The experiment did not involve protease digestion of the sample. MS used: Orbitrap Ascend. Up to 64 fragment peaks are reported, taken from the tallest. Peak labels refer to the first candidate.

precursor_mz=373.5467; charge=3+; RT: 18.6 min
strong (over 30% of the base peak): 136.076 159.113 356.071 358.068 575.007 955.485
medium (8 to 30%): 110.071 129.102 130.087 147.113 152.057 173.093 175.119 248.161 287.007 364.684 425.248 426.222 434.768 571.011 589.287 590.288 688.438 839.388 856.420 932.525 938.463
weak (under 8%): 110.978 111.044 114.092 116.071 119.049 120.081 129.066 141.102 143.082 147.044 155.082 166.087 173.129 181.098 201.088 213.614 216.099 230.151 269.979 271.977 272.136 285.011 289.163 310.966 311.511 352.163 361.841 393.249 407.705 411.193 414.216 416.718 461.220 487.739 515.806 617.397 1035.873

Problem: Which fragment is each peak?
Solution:
ion	m/z
y1	147.113
y2	248.161
y5	617.397
y6	688.438
y7 2+	393.249
y8	932.525
y8 3+	311.511
y1-H2O	129.102
y1-NH3	130.087
y2-H2O	230.151
y2-NH3 2+	116.071
a2	159.113

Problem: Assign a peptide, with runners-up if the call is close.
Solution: SVM[+15.9949]PAQKITK
Conf.: secure, 99%